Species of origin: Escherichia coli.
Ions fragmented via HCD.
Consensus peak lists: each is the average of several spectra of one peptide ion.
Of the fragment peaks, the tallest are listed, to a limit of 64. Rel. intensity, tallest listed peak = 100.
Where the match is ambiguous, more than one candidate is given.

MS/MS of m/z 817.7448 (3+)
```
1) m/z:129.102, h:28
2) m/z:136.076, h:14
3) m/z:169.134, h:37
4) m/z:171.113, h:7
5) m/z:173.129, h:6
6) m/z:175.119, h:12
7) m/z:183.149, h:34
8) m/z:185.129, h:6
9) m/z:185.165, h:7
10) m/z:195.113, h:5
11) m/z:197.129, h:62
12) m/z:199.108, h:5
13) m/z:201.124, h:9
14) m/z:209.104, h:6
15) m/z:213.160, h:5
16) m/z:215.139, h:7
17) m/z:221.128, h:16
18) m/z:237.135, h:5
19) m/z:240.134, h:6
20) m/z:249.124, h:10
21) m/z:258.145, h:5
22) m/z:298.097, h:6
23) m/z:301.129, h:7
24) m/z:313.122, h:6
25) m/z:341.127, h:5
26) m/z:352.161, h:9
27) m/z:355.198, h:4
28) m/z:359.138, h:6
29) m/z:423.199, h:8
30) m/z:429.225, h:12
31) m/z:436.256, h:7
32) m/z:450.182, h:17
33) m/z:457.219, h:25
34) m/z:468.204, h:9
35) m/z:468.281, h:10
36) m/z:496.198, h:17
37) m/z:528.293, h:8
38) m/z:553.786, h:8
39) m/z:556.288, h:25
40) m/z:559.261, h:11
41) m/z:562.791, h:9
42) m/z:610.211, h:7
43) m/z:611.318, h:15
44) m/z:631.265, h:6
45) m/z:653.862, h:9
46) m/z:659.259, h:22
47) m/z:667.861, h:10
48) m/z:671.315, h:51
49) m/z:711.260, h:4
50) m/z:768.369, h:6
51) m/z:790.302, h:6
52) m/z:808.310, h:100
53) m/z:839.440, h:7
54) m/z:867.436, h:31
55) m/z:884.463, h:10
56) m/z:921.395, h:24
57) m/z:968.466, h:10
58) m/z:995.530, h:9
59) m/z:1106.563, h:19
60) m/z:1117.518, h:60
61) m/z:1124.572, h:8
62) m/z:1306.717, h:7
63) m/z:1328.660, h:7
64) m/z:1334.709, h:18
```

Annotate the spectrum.
- 313.12: y2+
- 450.18: y3+
- 610.21: y4+
- 711.26: y5+
- 808.31: y6+
- 921.40: y7+
- 1117.52: y9+
- 559.26: y9++
- 249.12: b2+
- 457.22: b4+
- 556.29: b5+
- 671.32: b6+
- 768.37: b7+
- 867.44: b8+
- 995.53: b9+
- 1124.57: b10+
- 562.79: b10++
- 611.32: b11++
- 1334.71: b12+
- 667.86: b12++
- 790.30: y6-H2O+
- 1106.56: b10-H2O+
- 553.79: b10-H2O++
- 221.13: a2+
- 429.23: a4+
- 528.29: a5+
- 839.44: a8+
- 1306.72: a12+
- 169.13: internal PV-CO
- 171.11: internal PT-CO
- 185.17: internal VI-CO
- 197.13: internal PV
- 199.11: internal PT
- 209.10: internal AH
- 213.16: internal VI
- 237.14: internal HV
- 240.13: internal KE-H2O
- 258.15: internal KE
- 298.10: internal C(cam)H
- 301.13: internal HY
- 341.13: internal PTC(cam)-H2O
- 352.16: internal HVD
- 355.20: internal KEP
- 359.14: internal PTC(cam)
- 423.20: internal AHVD
- 468.28: internal KEPI
- 496.20: internal PTC(cam)H
- 659.26: internal PTC(cam)HY
- 136.08: imm Y

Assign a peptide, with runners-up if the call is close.
TFAHVDPVKEPIPVIPTC(cam)HYM (prob. 99%)

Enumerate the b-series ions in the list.
b2, b4, b5, b6, b7, b8, b9, b10, b11 and b12.